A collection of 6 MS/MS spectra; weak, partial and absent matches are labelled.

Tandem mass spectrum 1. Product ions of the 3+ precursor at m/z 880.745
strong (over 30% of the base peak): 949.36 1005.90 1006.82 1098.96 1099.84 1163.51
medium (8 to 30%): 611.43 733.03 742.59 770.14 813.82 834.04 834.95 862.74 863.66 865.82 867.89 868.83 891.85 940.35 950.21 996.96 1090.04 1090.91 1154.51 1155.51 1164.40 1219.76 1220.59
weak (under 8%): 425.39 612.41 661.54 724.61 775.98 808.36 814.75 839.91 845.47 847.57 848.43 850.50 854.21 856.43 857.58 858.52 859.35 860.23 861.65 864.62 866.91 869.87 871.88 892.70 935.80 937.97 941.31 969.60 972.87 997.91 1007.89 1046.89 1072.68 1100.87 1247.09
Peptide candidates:
#1 EALEWLDDNN[Deamidated]TAEKEDFDDKLK selected as M+1 [45%]
#2 EALEWLDDN[Deamidated]NTAEKEDFDDKLK selected as M+1 [40%]
#3 something else [15%]
Precursor neutral mass: 2639.213 Da (M+1 peak)
Fragment assignments (best match): {"891.85": "y15²⁺", "949.36": "y16²⁺ +D", "1005.90": "y17²⁺ +L", "1098.96": "y18²⁺ +W", "733.03": "y18³⁺", "1163.51": "y19²⁺ +E", "813.82": "y20³⁺ +L", "937.97": "b16²⁺", "996.96": "y17-H2O²⁺", "1090.04": "y18-H2O²⁺", "1154.51": "y19-H2O²⁺", "742.59": "b6 or b13-H2O²⁺"}

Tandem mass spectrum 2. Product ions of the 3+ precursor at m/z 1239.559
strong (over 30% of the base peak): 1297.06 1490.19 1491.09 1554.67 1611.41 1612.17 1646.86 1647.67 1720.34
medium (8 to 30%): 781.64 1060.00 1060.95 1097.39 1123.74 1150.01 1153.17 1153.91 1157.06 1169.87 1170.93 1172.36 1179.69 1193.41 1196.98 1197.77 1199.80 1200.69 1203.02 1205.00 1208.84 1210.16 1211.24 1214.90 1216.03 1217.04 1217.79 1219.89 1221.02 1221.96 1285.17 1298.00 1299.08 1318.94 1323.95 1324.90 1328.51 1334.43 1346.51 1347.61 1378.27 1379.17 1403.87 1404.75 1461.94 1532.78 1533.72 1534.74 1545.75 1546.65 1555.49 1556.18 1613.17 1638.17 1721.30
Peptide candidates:
#1 M[Oxidation]EFALEGDDVISSWDEVN[Deamidated]ETFDSMGLHENLLR selected as M+1 [45%]
#2 M[Oxidation]EFALEGDDVISSWDEVNETFDSMGLHEN[Deamidated]LLR selected as M+1 [45%]
Precursor neutral mass: 3715.655 Da (M+1 peak)
Fragment assignments (best match): {"1532.78": "y13", "1060.95": "y18²⁺", "1153.91": "y19²⁺ +W", "1196.98": "y20²⁺ +S", "1297.06": "y22²⁺ +IS", "1346.51": "y23²⁺ +V", "1461.94": "y25²⁺ +DD", "1490.19": "y26²⁺ +G", "1554.67": "y27²⁺ +E", "1611.41": "y28²⁺ +L", "1646.86": "y29²⁺ +A", "1720.34": "y30²⁺ +F", "1533.72": "y13 13C"}

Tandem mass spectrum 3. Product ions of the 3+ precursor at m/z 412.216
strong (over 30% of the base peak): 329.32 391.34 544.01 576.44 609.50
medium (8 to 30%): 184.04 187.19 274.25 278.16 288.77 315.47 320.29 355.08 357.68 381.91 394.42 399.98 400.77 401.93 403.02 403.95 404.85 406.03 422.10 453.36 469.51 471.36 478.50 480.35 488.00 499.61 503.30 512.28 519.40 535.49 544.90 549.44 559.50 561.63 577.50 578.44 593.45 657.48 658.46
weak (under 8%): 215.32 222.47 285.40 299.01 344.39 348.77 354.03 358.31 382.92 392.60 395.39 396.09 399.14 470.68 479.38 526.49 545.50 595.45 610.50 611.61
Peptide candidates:
#1 FHSVWGQLMK selected as M+2 [99%]
Monoisotopic mass: 1231.6172 Da; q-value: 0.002; Precursor neutral mass: 1233.626 Da (M+2 peak)
Fragment assignments: {"391.34": "y3 +LMK", "519.40": "y4 +Q", "576.44": "y5 +G", "288.77": "y5²⁺", "381.91": "y6²⁺ +W", "471.36": "b4", "657.48": "b5 +W", "329.32": "b5²⁺", "357.68": "b6²⁺ +G", "422.10": "b7²⁺ +Q", "478.50": "b8²⁺ +L", "544.01": "b9²⁺ +M", "453.36": "b4-H2O", "348.77": "b6-H2O²⁺", "577.50": "y5 13C"}

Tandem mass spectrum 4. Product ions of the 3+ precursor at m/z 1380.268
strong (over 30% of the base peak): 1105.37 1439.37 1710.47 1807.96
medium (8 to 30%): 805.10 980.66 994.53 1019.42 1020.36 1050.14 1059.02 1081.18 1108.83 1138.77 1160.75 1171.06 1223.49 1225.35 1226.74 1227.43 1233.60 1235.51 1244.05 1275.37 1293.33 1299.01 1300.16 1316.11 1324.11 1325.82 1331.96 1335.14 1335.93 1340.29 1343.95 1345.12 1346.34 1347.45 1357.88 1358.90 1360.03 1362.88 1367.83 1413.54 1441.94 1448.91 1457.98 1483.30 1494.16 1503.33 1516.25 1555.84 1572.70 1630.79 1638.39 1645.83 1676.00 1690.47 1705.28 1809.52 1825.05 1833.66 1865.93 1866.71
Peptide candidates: none found
Precursor neutral mass: 4137.782 Da

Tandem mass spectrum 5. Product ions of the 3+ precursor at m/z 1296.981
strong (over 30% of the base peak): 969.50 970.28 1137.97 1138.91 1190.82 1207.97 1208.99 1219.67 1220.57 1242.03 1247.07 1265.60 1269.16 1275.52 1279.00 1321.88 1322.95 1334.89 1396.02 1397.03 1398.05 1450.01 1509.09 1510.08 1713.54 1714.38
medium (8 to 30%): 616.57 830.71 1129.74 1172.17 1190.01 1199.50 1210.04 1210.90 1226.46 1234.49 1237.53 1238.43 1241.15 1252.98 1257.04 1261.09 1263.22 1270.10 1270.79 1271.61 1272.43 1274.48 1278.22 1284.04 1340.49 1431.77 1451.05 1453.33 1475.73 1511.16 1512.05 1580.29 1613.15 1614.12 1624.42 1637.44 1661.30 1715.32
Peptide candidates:
#1 SSTYKPDGTSIAIQYGTGQM[Oxidation]AGFLSTDYVTIGDVVVK selected as M+3 [65%]
#2 SSTYKPDGTSIAIQYGTGQ[Deamidated]M[Oxidation]AGFLSTDYVTIGDVVVK selected as M+2 [15%]
#3 something else [20%]
The extra dalton could be deamidation or an isotope peak.
Precursor neutral mass: 3887.921 Da (M+3 peak)
Fragment assignments (best match): {"616.57": "y6", "830.71": "y8 +TI", "1207.97": "y11 +DYV", "1396.02": "y13 +ST", "1509.09": "y14 +L", "1137.97": "y22²⁺", "1475.73": "y28²⁺", "1321.88": "b13", "1450.01": "b14 +Q", "1613.15": "b15 +Y", "1190.01": "b23²⁺", "1274.48": "y24-H2O²⁺", "1190.82": "b12-H2O", "1237.53": "b24-H2O²⁺", "1322.95": "b13 13C", "1397.03": "y13 13C", "1451.05": "b14 13C", "1510.08": "y14 13C", "1614.12": "b15 13C"}

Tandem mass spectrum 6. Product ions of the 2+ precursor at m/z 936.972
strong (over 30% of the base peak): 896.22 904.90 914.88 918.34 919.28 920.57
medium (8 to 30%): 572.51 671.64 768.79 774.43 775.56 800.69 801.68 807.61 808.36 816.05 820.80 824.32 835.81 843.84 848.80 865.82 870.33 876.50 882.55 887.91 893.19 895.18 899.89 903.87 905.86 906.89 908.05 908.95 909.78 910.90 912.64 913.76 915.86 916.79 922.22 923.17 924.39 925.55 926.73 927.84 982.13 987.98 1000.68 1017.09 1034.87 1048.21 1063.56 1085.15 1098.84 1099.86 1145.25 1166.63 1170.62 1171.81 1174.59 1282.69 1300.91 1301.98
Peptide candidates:
#1 SVGAGSISDGQLEVM[Oxidation]LHR selected as M+1 [55%]
#2 something else [45%]
Precursor neutral mass: 1871.929 Da (M+1 peak)
Fragment assignments: {"671.64": "y5", "800.69": "y6 +E", "1098.84": "y9 +GQL", "843.84": "y16²⁺", "572.51": "y4 or b7", "1300.91": "y11 or b14", "927.84": "precursor-H2O²⁺", "801.68": "y6 13C", "1099.86": "y9 13C"}

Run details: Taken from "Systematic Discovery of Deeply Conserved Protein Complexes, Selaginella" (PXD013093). This one is from Selaginella moellendorffii. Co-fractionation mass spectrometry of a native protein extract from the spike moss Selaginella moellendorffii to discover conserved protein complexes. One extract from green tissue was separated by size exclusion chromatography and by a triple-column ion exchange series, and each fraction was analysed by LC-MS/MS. The protein sample was treated with trypsin for digestion. Tandem mass spectra were obtained on Orbitrap Fusion Lumos. Expect fragment mass errors of up to 0.5 m/z.